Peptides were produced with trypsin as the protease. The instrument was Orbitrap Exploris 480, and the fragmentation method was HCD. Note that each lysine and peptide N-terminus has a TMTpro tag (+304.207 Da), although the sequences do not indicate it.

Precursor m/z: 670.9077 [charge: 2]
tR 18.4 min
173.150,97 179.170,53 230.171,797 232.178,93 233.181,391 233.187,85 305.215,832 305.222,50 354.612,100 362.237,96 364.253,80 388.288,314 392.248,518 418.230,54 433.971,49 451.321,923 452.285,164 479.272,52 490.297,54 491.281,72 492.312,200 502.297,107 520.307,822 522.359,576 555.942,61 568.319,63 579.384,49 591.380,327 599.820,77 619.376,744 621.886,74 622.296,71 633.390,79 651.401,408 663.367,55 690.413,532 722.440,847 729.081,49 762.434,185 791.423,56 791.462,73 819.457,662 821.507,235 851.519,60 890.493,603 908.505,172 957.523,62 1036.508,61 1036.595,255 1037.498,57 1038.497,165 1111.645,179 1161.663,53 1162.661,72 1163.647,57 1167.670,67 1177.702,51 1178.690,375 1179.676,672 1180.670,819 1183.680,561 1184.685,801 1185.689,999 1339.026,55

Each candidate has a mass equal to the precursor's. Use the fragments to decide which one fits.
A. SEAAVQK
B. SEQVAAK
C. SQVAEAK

C, namely SQVAEAK. How many b and y ions match? 6 for A, 5 for B and 11 for C.

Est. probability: 99%
Annotation: 451.32: y1+; 522.36: y2+; 651.40: y3+; 722.44: y4+; 821.51: y5+; 392.25: b1+; 520.31: b2+; 619.38: b3+; 690.41: b4+; 819.46: b5+; 890.49: b6+; 633.39: y3-H2O+; 502.30: b2-H2O+; 364.25: a1+; 492.31: a2+; 591.38: a3+; 791.46: a5+; 305.22: cleaved tag